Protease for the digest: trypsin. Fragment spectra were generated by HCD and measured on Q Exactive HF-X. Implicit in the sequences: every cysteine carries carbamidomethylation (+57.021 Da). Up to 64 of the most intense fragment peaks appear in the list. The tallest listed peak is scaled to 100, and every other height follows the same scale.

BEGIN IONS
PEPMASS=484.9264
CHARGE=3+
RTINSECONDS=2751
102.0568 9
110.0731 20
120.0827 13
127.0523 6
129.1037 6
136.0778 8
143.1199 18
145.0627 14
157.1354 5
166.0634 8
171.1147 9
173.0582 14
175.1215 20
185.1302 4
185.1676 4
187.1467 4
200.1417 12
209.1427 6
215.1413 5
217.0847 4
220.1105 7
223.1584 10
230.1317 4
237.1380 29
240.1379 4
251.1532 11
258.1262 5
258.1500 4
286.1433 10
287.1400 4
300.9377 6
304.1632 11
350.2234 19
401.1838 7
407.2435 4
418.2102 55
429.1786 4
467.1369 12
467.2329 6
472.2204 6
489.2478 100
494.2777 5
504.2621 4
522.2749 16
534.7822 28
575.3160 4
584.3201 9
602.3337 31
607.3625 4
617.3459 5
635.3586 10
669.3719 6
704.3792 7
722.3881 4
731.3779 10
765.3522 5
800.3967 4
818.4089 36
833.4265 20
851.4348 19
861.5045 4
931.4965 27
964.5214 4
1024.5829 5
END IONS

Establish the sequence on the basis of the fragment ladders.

With a charge of 3+, the precursor at m/z 484.9264 amounts to 1451.757 Da as a neutral molecule.

y series, read from the C-terminus, starting from water plus a proton (19.018):
y1 175.1215: +156.1037 = R
y2 304.1632: +129.0417 = E
y3 418.2102: +114.0470 = N
y4 489.2478: +71.0376 = A
y5 602.3337: +113.0859 = L/I
y6 731.3779: +129.0442 = E
y7 818.4089: +87.0310 = S
y8 931.4965: +113.0876 = L/I
Subtract the last y ion from the whole peptide (MH+): 521.27 = residues left unassigned

b ions, from the N-terminus, starting at a proton (1.007):
b2 173.0582: +172.0509 = perhaps D + G (order unknown)
b3 286.1433: +113.0851 = L/I
b5 522.2749: +236.1316 = perhaps H + V (order unknown)
b6 635.3586: +113.0837 = L/I
b7 722.3881: +87.0295 = S
b8 851.4348: +129.0467 = E
b9 964.5214: +113.0866 = L/I

Partial sequence: <gap 172.0509>L<gap 236.1316>LSELANER. Leu and Ile weigh the same, so both are written L.

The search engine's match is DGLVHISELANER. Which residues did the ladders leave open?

The gap of 172.0509 is DG, calculated 172.048.
The gap of 236.1316 is VH, calculated 236.127.
Its calculated mass is 1451.737 Da, and the precursor gives 1451.757.

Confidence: very high, 99%
Marked peaks: 102.06 is imm. E, 110.07 is imm. H, 143.12 is internal GL-CO, 145.06 is a2, 157.14 is internal LA-CO, 171.11 is internal GL, 173.06 is b2, 175.12 is y1, 185.13 is internal LA, 209.14 is internal VH-CO, 217.08 is internal SE, 223.16 is internal HI-CO, 237.14 is internal VH, 251.15 is internal HI, 258.15 is a3, 286.14 is b3, 287.14 is y2-NH3, 304.16 is y2, 350.22 is internal LVH, 401.18 is y3-NH3, 407.24 is internal GLVH, 418.21 is y3, 467.23 is internal HISE, 472.22 is y4-NH3, 489.25 is y4, 494.28 is a5, 504.26 is b5-H2O, 522.27 is b5, 534.78 is y9²⁺, 584.32 is y10²⁺, 602.33 is y5, 607.36 is a6, 617.35 is b6-H2O, 635.36 is b6, 669.37 is y12²⁺, 704.38 is b7-H2O, 722.39 is b7, 731.38 is y6, 800.40 is y7-H2O, 818.41 is y7, 833.43 is b8-H2O, 851.43 is b8, 931.50 is y8, 964.52 is b9